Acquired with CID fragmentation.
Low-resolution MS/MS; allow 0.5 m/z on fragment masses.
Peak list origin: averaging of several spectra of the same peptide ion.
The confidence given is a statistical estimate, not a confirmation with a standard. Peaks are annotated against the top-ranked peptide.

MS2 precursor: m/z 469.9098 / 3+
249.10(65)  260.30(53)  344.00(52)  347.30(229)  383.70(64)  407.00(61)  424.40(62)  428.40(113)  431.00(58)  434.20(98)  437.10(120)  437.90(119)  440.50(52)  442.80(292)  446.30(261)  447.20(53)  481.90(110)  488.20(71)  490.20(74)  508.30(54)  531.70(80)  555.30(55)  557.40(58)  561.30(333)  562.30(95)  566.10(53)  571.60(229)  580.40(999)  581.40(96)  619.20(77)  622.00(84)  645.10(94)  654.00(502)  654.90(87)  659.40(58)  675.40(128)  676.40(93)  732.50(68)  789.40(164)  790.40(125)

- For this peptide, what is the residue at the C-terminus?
  That is lysine (K).

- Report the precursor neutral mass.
  With 1.00728 as the proton mass, (m/z − 1.00728) × 3 = 1406.708 Da.

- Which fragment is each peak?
  - b2, 249.10
- y2, 260.30
- y3, 347.30
- b8++, 424.40
- y4, 446.30
- y4 M+1, 447.20
- b9++, 481.90
- b4, 490.20
- y5, 561.30
- y5 M+1, 562.30
- y11++, 580.40
- b5, 619.20
- y12++, 654.00
- y6, 675.40
- y7, 732.50
- y8, 789.40

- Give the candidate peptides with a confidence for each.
  TM(+15.99)KLEGGNDVSLK (confidence 99%)